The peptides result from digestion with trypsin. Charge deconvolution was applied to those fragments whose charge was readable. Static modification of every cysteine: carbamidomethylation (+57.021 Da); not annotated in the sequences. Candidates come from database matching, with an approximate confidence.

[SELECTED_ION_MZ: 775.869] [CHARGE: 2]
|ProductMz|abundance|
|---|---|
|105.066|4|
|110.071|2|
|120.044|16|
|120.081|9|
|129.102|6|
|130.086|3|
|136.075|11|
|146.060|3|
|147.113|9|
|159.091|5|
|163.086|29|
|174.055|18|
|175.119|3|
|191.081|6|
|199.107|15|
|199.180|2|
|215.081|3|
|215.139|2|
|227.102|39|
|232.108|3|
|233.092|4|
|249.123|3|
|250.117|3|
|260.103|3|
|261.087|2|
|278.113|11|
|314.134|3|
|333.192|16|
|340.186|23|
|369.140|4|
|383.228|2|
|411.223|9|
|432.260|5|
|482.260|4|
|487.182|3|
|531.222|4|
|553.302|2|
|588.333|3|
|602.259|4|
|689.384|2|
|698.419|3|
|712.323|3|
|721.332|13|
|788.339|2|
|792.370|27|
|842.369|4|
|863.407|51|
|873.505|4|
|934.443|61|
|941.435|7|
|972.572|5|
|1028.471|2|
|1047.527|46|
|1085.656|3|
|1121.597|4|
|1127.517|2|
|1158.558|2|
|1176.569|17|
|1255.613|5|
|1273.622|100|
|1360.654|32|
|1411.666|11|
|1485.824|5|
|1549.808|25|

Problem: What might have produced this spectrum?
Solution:
1) W[Trp->Kynurenin]SPELAAACEVWK (0.90)

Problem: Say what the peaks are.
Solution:
* 129.102 = y1-H2O
* 130.086 = y1-NH3
* 147.113 = y1
* 159.091 = W immonium
* 163.086 = a1
* 199.107 = internal PE-CO
* 227.102 = internal PE
* 250.117 = a2
* 260.103 = b2-H2O
* 278.113 = b2
* 314.134 = internal SPE
* 333.192 = y2
* 340.186 = internal PEL
* 411.223 = internal PELA
* 432.260 = y3
* 482.260 = internal PELAA
* 721.332 = y5
* 792.370 = y6
* 863.407 = y7
* 934.443 = y8
* 1047.527 = y9
* 1158.558 = y10-H2O
* 1176.569 = y10
* 1255.613 = y11-H2O
* 1273.622 = y11
* 1360.654 = y12

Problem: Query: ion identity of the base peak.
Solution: The ion at m/z 1273.622 is y11, corresponding to the last 11 residues (PELAAACEVWK), charge 1+.

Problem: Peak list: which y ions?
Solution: y1, y2, y3, y5, y6, y7, y8, y9, y10, y11 and y12.

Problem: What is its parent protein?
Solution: Ribulose bisphosphate carboxylase large chain (rbcL, Q3C1J4, Nicotiana sylvestris), residues 451 to 463; the same sequence is also encoded elsewhere (other genes: 1).

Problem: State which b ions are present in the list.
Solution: b2.